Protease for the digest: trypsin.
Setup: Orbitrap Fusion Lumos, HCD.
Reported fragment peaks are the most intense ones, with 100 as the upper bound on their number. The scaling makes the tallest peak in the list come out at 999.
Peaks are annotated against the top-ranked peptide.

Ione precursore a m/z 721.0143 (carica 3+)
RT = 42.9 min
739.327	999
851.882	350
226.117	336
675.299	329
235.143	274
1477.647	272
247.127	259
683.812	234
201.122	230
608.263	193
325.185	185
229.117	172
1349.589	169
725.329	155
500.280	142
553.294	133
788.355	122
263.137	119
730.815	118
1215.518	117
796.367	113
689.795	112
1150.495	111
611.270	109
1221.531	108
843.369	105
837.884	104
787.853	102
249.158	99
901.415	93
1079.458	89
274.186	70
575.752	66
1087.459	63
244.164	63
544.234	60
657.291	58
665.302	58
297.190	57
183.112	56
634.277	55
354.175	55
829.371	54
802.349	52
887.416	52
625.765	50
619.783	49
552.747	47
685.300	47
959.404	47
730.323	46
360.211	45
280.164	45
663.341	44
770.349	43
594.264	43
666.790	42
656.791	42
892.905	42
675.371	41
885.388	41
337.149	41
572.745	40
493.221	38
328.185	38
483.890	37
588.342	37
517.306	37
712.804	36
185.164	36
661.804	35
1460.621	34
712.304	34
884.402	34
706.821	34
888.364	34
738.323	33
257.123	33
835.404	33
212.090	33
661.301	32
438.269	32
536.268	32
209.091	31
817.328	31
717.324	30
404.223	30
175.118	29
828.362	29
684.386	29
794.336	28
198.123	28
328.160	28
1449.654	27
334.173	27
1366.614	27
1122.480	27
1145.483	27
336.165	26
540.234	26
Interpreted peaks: {"198.12": "int(QP-CO)", "226.12": "int(QP)", "229.12": "y2-H2O", "235.14": "a2", "247.13": "y2", "257.12": "int(QQ)", "263.14": "b2", "325.19": "int(PQV)", "328.16": "int(AQQ)", "328.19": "int(VLD)", "334.17": "b3", "354.18": "int(QQP)", "360.21": "y3", "438.27": "int(PQVL)", "540.23": "b9^2+", "553.29": "int(PQVLD)", "575.75": "b10^2+", "611.27": "b11^2+", "634.28": "b6", "666.79": "b12-NH3^2+", "675.30": "b12^2+", "684.39": "y6", "730.32": "b13-H2O^2+", "730.82": "b13-NH3^2+", "739.33": "b13^2+", "787.85": "b14^2+", "788.36": "b14^2+ iso1", "828.36": "b7", "843.37": "b15-NH3^2+", "851.88": "b15^2+", "892.91": "b16-NH3^2+", "901.42": "b16^2+", "1079.46": "b9", "1150.50": "b10", "1221.53": "b11", "1349.59": "b12", "1449.65": "a13", "1460.62": "b13-NH3", "1477.65": "b13"}
Top hit: VYAGNEH[+57.0215]NHAAQQPQVLDI
P(correct): 0.40
Close rivals: VYAGNEHNH[+57.0215]AAQQPQVLDI (0.30)
The fragments leave the site open.
Observed mass: 2160.021 Da